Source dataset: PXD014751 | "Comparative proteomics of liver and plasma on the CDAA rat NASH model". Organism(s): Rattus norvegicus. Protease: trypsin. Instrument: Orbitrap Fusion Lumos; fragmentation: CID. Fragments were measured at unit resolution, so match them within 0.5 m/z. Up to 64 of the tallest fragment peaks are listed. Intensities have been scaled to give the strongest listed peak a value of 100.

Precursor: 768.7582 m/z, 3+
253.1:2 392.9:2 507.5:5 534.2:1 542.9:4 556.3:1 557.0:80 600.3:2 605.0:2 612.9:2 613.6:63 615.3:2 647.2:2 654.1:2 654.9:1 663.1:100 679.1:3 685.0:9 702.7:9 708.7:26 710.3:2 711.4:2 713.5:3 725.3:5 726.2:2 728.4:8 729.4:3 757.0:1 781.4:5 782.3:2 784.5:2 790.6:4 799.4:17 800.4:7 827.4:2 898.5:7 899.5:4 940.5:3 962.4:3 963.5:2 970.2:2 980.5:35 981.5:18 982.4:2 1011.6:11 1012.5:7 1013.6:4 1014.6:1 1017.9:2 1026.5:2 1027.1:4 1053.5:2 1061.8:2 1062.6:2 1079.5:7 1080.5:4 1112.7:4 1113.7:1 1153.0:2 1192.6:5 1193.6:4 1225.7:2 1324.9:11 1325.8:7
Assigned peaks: y2 +AY (253.1); y6 (725.3); y9 +PGT (980.5); y10 +V (1079.5); y11 +I (1192.6); b4 (600.3); b5 +L (713.5); b6 +A (784.5); b9 +DNV (1112.7); b9²⁺ (557.0); b10 +I (1225.7); b10²⁺ (613.6); b11 +V (1324.9); b11²⁺ (663.1); b14²⁺ +PGT (790.6); y9-H2O (962.4); b12-H2O²⁺ (702.7); y6 M+1 (726.2); y9-H2O M+1 (963.5); y9 M+1 (981.5); y10 M+1 (1080.5); b9 M+1 (1113.7); y11 M+1 (1193.6); b11 M+1 (1325.8)
Peptide call: [TMT6plex]-GTVLLADNVIVPGTPDFLAY - 0.90
Mods: a TMT 6/10/11-plex tag on the N-terminus | Bond coverage: 8 of 19 | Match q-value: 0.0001 | From protein: Catechol O-methyltransferase (Comt, P22734) | Residues: 206-225 | Species: Rattus norvegicus | Measured neutral mass: 2303.253 Da | Termini: one end was not made by the enzyme